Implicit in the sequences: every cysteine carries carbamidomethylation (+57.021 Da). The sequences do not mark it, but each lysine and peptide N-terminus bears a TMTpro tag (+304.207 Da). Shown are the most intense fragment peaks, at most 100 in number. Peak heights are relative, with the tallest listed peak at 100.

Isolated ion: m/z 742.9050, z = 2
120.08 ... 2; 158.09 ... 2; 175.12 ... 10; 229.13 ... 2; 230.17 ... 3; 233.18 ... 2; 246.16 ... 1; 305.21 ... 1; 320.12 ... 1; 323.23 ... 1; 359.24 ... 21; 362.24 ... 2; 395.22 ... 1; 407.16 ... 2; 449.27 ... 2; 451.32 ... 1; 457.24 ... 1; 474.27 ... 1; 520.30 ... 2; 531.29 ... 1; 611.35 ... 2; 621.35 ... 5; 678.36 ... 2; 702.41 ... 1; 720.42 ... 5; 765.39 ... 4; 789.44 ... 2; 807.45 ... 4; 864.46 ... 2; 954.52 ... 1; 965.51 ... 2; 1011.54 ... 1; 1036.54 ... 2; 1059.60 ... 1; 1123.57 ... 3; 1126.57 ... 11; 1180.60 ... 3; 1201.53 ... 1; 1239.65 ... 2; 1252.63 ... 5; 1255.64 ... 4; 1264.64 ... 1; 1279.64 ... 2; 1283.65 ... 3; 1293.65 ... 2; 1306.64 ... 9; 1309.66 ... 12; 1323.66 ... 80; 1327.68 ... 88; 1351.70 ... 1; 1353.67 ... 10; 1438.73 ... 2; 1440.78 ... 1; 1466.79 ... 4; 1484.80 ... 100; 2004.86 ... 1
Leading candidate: GSATVSFGDLAR
Estimated confidence: 99%
Next best: -
Formula: C58[13C]7H106N16[15N]2O21 | Monoisotopic mass: 1483.7955 Da | Cleavages seen: 11 of 11 | Residues whose order the peaks leave open: none
Labelled peaks:
1484.80 → precursor
359.24 → y3
1126.57 → b9
175.12 → y1
720.42 → b5
621.35 → b4
807.45 → b6
765.39 → y7
1123.57 → y11
965.51 → y9
520.30 → b3
1036.54 → y10
864.46 → y8
120.08 → immonium F
362.24 → b1
789.44 → b6-H2O
449.27 → b2
407.16 → int. SFGD
678.36 → y6
229.13 → y2-NH3
1239.65 → b10
158.09 → y1-NH3
305.21 → tag ion
1011.54 → b8
702.41 → b5-H2O
531.29 → y5
320.12 → int. FGD
246.16 → y2
954.52 → b7
457.24 → y4-NH3
474.27 → y4

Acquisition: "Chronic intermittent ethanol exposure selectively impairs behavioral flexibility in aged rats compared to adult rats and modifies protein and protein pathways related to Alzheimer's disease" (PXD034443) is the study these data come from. The sample originates from Rattus norvegicus. enzyme=trypsin. The experiment used Q Exactive HF as its mass spectrometer.